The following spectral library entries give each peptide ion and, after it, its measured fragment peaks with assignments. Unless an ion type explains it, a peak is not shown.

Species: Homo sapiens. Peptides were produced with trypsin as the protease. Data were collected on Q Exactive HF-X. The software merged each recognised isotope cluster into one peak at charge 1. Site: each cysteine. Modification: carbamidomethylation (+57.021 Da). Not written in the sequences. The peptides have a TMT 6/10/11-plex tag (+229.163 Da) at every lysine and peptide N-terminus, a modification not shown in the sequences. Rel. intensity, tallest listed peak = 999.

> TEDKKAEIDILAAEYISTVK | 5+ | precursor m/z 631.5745
102.0551 83 imm(E)
115.0868 16 internal-AA-CO
136.0760 543 imm(Y)
143.0819 39 internal-AA
161.0924 25 internal-ST-CO
171.0768 18 internal-ST-H2O
173.1288 40 internal-IS-CO
183.1131 15 internal-IS-H2O
185.1289 12 internal-LA
189.0875 19 internal-ST
201.0874 28 internal-AE
201.1238 30 internal-IS
230.1708 233 whole tag
272.1246 11 internal-AAE
376.2766 420 y1
475.3452 209 y2
575.2878 27 b3
576.3932 116 y3
645.4135 30 b5++
663.4258 271 y4
776.5093 22 y5
1489.8872 76 b7
1602.9703 26 b8
1717.9979 984 b9
1803.0861 18 a10
1831.0831 608 b10
1916.1738 64 a11
1944.1672 770 b11
2015.2043 999 b12
2058.2483 16 a13
2086.2417 459 b13
2187.2900 44 a14
2215.2854 355 b14
Probability: 99%

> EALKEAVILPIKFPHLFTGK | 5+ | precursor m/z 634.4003
102.0552 16 imm(E)
110.0715 85 imm(H)
120.0810 128 imm(F)
183.1497 34 internal-LP-CO
207.1246 86 internal-PH-CO
211.1446 14 internal-LP
230.1709 260 whole tag
233.1654 36 internal-LF-CO
235.1196 75 internal-PH
251.1511 15 internal-HL
261.1607 16 internal-LF
348.2040 12 internal-PHL
359.2137 26 b1
376.2766 62 y1
430.2510 22 b2
433.2983 195 y2
477.3405 13 internal-KF-CO
487.3088 11 internal-KE
505.3353 21 internal-KF
534.3461 357 y3
543.3340 32 b3
568.4036 239 internal-PIK
663.4045 31 y4-H2O
681.4153 380 y4
681.4880 37 internal-LPIK
715.4722 158 internal-PIKF
794.5001 126 y5
900.5940 67 b4
931.5593 41 y6
949.5856 69 internal-PIKFPH
1001.6425 16 a5
1028.6128 59 y7
1029.6377 225 b5
1100.6743 575 b6
1171.7480 95 a7
1175.6798 11 y8
1199.7435 999 b7
1284.8326 41 a8
1312.8278 827 b8
1425.9139 619 b9
1532.9407 46 y9
1646.0269 22 y10
1743.0782 233 y11
1856.1624 20 y12
1965.3138 22 a12
1993.3088 388 b12
2346.4939 114 a15
2374.4895 182 b15
2459.5823 21 a16
2487.5801 13 b16
Probability: 99%

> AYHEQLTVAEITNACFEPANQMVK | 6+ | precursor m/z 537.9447
101.0711 79 imm(Q)
102.0552 148 imm(E)
104.0530 94 imm(M)
110.0715 70 imm(H)
120.0810 427 imm(F)
133.0433 117 imm(C(cam))
136.0760 20 imm(Y)
141.1026 100 internal-PA-CO
158.0928 21 internal-NA-CO
169.0975 121 internal-PA
173.0924 16 internal-AE-CO
186.0877 58 internal-NA
197.1289 48 internal-LT-H2O
198.0877 15 internal-TN-H2O
201.0874 49 internal-AE
215.1396 41 internal-LT
216.0984 84 internal-TN
230.1709 173 whole tag
232.0758 25 internal-AC
243.1095 60 internal-NQ
249.1239 17 internal-FE-CO
277.1191 45 internal-FE
280.1118 55 internal-CF-CO
283.1410 140 internal-PAN
287.1354 84 internal-TNA
301.2080 28 b1
308.1073 25 internal-CF
346.1188 20 internal-NAC
376.2767 747 y1
411.1996 102 internal-PANQ
437.1501 36 internal-CFE
464.2724 94 b2
475.3454 596 y2
542.2407 21 internal-PANQM
573.3361 65 a3
601.3314 246 b3
606.3863 205 y3
702.3787 45 a4
716.4364 30 y4-H2O
717.4181 37 y4-NH3
730.3740 345 b4
734.4443 32 y4
830.4374 126 a5
840.4224 21 b5-H2O
848.4908 30 y5
858.4330 763 b5
919.5259 18 y6
943.5226 109 a6
971.5172 391 b6
999.5497 31 y7-NH3
1016.5795 79 y7
1044.5688 35 a7
1054.5548 999 b7-H2O
1072.5652 340 b7
1127.6055 27 y8-H2O
1153.6234 304 b8-H2O
1171.6339 166 b8
1224.6559 30 b9-H2O
1242.6716 306 b9
1343.7205 34 a10
1353.7045 17 b10-H2O
1371.7145 372 b10
1484.7996 23 b11
1567.8376 35 b12-H2O
1585.8492 15 b12
1752.9156 16 b14-H2O
1770.9281 47 b14
Probability: 99%

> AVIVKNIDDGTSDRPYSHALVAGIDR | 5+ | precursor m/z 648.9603
110.0715 739 imm(H)
112.0871 27 imm(R-NH3)
136.0760 31 imm(Y)
143.1182 29 internal-VA-CO
157.1339 38 internal-AL-CO
158.0928 37 y1-NH3
171.1132 28 internal-VA
175.1195 305 y1
185.1289 29 internal-AL
185.1653 32 internal-VI-CO
213.1603 20 internal-VI
228.1349 27 internal-NI
230.1709 279 whole tag
242.1505 18 internal-AGI
273.1203 77 y2-NH3
301.2081 43 b1
357.1775 18 internal-AGID
400.2766 66 b2
403.2305 18 y3
443.2257 21 y4-NH3
460.2525 149 y4
513.3613 75 b3
514.2628 23 y5-NH3
531.2899 395 y5
612.4288 26 b4
630.3587 323 y6
743.4435 180 y7
814.4815 87 y8
969.6880 104 b5
1055.7356 19 a6
1083.7324 148 b6
1168.8187 19 a7
1196.8132 37 b7
1311.8433 129 b8
1426.8702 192 b9
1483.8887 23 b10
1786.9987 120 b13
1814.9169 20 y17
1943.1011 77 b14
2175.2224 109 a16
2203.2190 154 b16
2262.2556 606 a17
2272.2402 501 b17-H2O
2290.2517 999 b17
2399.3140 379 a18
2409.2986 35 b18-H2O
2427.3101 291 b18
2470.3552 77 a19
2498.3447 110 b19
Probability: 99%